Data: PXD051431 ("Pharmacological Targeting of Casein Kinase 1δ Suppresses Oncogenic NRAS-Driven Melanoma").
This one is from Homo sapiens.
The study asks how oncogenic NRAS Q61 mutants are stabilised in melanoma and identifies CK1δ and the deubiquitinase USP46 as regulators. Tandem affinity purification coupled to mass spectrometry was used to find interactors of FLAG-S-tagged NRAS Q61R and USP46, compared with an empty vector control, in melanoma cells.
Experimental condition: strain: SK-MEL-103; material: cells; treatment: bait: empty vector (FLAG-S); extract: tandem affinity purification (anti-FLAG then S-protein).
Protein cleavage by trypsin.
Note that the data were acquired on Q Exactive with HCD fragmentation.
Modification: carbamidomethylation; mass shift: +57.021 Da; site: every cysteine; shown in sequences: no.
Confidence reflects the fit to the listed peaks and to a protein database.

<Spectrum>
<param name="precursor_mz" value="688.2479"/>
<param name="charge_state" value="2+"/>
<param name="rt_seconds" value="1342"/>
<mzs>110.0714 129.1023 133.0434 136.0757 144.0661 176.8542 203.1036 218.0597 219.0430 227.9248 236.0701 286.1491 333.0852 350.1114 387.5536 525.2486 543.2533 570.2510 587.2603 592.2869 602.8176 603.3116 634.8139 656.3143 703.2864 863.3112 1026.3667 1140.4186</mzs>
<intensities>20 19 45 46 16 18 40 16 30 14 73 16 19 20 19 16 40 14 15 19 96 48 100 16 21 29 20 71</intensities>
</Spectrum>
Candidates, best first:
- EREQCCYNCG [0.99]
Modified residues: only the fixed ones | Molecular formula: C51H78N18O21S3 | Calculated mass: 1374.4751 Da | Explained intensity: 47% | Observed mass: 1374.481 Da | Specificity: one end was not made by the enzyme | Order not fixed by the main ion series: E1-R2, E3-Q4, C9-G10
Assignments: {"y2": 236.0701, "b8": 1140.4186, "imm Y": 136.0757, "imm C(cam)": 133.0434, "b4": 543.2533, "b6": 863.3112, "b5": 703.2864, "y3": 350.1114, "b7": 1026.3667, "y3-NH3": 333.0852, "b2": 286.1491, "y2-H2O": 218.0597, "b4-H2O": 525.2486}